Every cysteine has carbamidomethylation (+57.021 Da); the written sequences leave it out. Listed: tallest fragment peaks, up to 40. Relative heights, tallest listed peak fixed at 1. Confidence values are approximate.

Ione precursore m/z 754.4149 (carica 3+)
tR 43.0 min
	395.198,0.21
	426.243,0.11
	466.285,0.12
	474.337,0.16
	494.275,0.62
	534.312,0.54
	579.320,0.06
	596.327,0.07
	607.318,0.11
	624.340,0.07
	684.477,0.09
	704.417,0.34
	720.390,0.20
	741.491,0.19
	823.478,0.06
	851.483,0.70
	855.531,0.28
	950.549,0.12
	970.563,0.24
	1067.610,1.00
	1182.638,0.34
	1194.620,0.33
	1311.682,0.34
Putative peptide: GSLHVPLFVEDPDNGPITLLK
Probability correct: 0.99
Close rivals: -
Modifications: none | Theoretical neutral mass: 2260.2103 Da | Explained intensity: 89% | Residues whose order the peaks leave open: G1-H4, P6-L7, P16-I17, T18-K21
Annotated peaks:
y4	474.337
y6 +PI	684.477
y7 +G	741.491
y8 +N	855.531
y9 +D	970.563
y10 +P	1067.610
y10++	534.312
y11 +D	1182.638
y12 +E	1311.682
b4	395.198
b5 +V	494.275
b7 +PL	704.417
b8 +F	851.483
b8++	426.243
b9 +V	950.549
b11 +ED	1194.620

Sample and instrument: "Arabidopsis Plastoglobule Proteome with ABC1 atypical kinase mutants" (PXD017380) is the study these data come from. The biological source of the sample is Arabidopsis thaliana. Sample details: strain: Col-0; time: 2.5 weeks growth; medium: soil, 16 hour photoperiod. Proteins were cut into peptides with trypsin. Acquisition instrument: Q Exactive.